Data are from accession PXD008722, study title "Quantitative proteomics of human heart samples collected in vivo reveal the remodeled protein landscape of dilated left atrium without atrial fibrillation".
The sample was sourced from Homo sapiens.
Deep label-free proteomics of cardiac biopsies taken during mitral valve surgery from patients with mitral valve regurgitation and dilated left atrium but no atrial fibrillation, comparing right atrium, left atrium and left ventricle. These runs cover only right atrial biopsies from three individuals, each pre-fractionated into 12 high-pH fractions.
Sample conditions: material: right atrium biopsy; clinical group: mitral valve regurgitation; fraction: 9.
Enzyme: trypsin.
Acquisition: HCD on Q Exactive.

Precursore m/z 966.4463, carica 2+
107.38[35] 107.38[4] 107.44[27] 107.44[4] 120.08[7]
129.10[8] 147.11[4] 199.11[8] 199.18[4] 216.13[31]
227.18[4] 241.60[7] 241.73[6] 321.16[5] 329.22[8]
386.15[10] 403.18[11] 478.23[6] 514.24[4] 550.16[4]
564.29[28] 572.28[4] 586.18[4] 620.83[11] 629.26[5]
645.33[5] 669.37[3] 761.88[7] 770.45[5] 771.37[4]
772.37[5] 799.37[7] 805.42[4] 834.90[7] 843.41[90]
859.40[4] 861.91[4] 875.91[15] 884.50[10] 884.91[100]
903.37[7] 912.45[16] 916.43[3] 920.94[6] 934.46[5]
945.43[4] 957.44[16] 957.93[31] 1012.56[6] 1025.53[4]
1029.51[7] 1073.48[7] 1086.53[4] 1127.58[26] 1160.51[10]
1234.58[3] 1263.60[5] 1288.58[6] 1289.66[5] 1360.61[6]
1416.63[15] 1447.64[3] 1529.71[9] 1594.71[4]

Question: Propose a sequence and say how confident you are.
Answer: MDRIGAQSGLGC(cam)NSFRY
Match confidence: firm, 99%

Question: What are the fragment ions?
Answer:
| m/z | ion |
|---|---|
| 572.28 | y4 |
| 903.37 | y7 |
| 1073.48 | y9 |
| 1160.51 | y10 |
| 1288.58 | y11 |
| 1416.63 | y13 |
| 1529.71 | y14 |
| 843.41 | y15++ |
| 403.18 | b3 |
| 772.37 | b7 |
| 859.40 | b8 |
| 916.43 | b9 |
| 1029.51 | b10 |
| 1086.53 | b11 |
| 1360.61 | b13 |
| 1447.64 | b14 |
| 1594.71 | b15 |
| 875.91 | b16++ |
| 321.16 | y2-NH3 |
| 834.90 | y15-NH3++ |
| 386.15 | b3-NH3 |
| 957.44 | prec-H2O++ |
| 957.93 | prec-NH3++ |
| 120.08 | F immonium |

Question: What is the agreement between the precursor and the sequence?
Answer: A theoretical m/z of 966.4462 puts the error at +0.1 ppm.

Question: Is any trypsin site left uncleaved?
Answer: 2 (after R3 and R16).

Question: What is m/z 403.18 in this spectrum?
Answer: The peak at m/z 403.18 is the ion b3, which here means the first 3 residues (MDR), charge 1+.

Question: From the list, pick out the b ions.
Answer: b3, b7, b8, b9, b10, b11, b13, b14, b15 and b16.